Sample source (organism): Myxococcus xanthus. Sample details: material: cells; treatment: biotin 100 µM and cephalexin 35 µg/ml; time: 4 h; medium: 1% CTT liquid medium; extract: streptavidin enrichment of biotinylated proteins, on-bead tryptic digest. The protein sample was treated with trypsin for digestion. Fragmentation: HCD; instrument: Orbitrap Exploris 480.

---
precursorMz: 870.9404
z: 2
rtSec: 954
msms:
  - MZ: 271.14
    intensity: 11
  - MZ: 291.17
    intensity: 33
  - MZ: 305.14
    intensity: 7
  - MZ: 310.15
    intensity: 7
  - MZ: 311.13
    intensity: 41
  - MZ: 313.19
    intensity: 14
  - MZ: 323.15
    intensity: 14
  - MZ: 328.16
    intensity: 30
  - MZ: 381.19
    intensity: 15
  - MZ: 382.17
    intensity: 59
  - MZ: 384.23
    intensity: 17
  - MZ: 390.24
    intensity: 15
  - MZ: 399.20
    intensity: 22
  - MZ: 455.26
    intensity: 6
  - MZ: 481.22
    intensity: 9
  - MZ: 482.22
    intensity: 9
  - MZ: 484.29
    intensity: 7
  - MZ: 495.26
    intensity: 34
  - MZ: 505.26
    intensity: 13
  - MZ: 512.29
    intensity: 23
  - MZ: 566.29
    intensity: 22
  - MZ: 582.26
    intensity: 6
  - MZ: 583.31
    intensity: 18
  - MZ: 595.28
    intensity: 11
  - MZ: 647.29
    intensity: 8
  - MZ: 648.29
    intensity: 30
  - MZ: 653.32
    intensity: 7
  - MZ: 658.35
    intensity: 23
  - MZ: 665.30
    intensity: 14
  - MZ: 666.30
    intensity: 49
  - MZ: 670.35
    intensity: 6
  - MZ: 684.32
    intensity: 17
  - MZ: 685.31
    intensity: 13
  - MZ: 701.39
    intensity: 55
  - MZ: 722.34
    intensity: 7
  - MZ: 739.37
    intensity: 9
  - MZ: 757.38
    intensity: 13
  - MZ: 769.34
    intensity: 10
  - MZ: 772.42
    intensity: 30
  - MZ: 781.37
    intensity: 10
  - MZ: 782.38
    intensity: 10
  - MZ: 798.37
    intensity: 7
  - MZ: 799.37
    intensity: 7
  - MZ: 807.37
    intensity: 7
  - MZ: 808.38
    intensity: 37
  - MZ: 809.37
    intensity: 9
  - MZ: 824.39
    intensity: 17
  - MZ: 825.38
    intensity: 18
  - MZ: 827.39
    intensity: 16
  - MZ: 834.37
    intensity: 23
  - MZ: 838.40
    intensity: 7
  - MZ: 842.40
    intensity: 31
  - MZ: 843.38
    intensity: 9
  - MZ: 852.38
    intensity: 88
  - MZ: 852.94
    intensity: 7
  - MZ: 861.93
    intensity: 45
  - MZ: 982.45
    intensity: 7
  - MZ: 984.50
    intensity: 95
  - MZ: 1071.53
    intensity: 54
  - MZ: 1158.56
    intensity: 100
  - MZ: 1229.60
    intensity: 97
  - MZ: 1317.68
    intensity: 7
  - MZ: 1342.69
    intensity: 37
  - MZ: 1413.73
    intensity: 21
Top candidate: QAQALASSPDAPVDVSGK (confidence 99%)
PTMs: none
Calculated monoisotopic mass: 1739.8690 Da
Error: -1.6 ppm
Matched intensity: 63%
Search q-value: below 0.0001
Protein match: Hsp70 family protein (HNV28_36120, A0A7Y4IRJ6)
Order taken from the database: Q1-Q3, P9-D10, P12-V13, S16-K18
Matched peaks: 1158.56 = y12, 1229.60 = y13, 984.50 = y10, 382.17 = b4-NH3, 701.39 = y7, 1071.53 = y11, 861.93 = prec-H2O²⁺, 311.13 = b3-NH3, 1342.69 = y14, 495.26 = b5-NH3, 291.17 = y3, 328.16 = b3, 772.42 = y8, 512.29 = b5, 399.20 = b4, 566.29 = b6-NH3, 1413.73 = y15, 583.31 = b6, 384.23 = internal AQAL, 390.24 = y4, 381.19 = b4-H2O, 313.19 = internal QAL, 505.26 = y5, 757.38 = b8, 271.14 = internal AQA, 739.37 = b8-H2O, 653.32 = b7-NH3, 310.15 = b3-H2O, 484.29 = a5, 670.35 = b7